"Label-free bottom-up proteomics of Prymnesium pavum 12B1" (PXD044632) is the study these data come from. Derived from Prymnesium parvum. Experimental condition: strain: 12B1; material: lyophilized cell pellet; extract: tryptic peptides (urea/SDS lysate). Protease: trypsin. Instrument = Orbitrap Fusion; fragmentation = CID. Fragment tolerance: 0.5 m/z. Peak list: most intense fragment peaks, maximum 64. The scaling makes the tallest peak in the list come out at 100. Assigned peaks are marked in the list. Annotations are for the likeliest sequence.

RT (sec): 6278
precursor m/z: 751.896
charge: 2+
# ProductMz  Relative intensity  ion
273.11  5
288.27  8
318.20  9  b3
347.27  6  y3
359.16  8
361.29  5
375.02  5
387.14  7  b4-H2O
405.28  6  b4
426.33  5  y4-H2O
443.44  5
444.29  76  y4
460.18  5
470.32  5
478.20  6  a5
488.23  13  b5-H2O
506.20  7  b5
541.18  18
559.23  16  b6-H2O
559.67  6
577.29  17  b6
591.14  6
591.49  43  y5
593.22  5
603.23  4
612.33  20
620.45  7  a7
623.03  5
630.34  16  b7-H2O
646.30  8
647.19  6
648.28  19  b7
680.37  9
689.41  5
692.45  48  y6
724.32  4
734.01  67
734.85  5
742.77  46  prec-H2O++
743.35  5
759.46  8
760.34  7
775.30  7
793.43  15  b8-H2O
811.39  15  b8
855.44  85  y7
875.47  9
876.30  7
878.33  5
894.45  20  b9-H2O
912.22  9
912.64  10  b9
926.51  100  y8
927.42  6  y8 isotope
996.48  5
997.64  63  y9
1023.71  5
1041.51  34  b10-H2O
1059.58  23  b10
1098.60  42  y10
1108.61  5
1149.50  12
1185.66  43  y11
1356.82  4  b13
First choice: FGLSTAAYTFPSLK (confidence 0.99)
Calculated monoisotopic mass: 1501.7817 Da | Backbone bonds with an ion: 10 of 13 | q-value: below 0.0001 | Protein: Altered inheritance of mitochondria protein 24, mitochondrial (AB1Y20_002566, A0AB34J9F1) | Order not fixed by the main ion series: F1-L3, S12-L13